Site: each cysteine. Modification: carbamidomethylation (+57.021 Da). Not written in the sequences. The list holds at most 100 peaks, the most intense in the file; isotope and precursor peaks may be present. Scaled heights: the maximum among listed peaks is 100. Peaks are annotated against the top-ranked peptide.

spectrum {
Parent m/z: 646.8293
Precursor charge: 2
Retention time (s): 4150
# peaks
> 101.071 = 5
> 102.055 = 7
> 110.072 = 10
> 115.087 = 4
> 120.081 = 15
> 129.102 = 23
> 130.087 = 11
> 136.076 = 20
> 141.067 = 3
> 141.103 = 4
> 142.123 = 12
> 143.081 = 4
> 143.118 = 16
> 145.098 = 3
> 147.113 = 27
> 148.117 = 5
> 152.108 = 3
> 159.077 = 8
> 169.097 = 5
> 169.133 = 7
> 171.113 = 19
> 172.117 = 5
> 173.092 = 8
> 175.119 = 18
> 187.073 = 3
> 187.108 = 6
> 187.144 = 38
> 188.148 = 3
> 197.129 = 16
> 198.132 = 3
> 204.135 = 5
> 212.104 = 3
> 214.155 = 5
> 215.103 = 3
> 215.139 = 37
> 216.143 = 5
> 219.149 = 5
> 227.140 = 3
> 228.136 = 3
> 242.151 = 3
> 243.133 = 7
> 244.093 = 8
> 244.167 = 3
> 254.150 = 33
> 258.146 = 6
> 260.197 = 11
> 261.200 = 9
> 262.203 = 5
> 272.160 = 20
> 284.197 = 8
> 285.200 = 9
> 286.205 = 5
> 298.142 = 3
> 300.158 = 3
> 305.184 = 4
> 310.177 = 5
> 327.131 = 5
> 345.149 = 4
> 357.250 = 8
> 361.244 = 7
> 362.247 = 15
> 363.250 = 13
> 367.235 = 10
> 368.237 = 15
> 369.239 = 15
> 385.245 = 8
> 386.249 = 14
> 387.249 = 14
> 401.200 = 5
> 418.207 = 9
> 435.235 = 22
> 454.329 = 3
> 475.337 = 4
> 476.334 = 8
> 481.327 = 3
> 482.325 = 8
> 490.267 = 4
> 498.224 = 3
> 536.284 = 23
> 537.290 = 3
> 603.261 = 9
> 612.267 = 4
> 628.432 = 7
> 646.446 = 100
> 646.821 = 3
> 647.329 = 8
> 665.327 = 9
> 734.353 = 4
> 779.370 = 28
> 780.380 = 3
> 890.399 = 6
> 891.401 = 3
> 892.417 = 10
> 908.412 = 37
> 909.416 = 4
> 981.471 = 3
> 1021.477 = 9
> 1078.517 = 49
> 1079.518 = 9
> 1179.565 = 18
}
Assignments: y1 +R (175.119) | y3 +PY (435.235) | y4 +T (536.284) | y5 +E (665.327) | y6 +N (779.370) | y7 +E (908.412) | y9 +GL (1078.517) | y10 +T (1179.565) | b2 +IT (215.139) | b3 +G (272.160) | b4 +L (385.245) | y3-17 (418.207) | y7-18 (890.399) | b2-18 (197.129) | b3-18 (254.150) | b4-18 (367.235) | a2 (187.144) | a3 (244.167) | a4 (357.250) | internal TG-18 (141.067) | internal GL-28 (143.118) | internal TG (159.077) | internal GL (171.113) | internal LE (243.133) | internal EN (244.093) | internal GLE (300.158) | internal TGLE (401.200) | imm. E (102.055) | imm. Y (136.076) | internal GL M+1 (172.117) | a2 M+1 (188.148) | b2-18 M+1 (198.132) | b2 M+1 (216.143) | y4 M+1 (537.290) | y6 M+1 (780.380) | y7-18 M+1 (891.401) | y7 M+1 (909.416) | y9 M+1 (1079.518)
Leading candidate: ITGLENETPYR
Match probability: 0.99
PTMs: none | Calculated mass: 1291.6408 Da | Backbone bonds with an ion: 9 of 10 | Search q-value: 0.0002 | Source protein: Neuroglian (sax-7, Q53U87) | Taxon: Caenorhabditis elegans | Residues whose order the peaks leave open: P9-Y10

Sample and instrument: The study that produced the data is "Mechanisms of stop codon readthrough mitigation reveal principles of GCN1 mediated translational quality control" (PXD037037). Species listed for the study: Caenorhabditis elegans and Homo sapiens. Digestion protease: trypsin. Acquisition details: instrument Q Exactive HF, fragmentation HCD.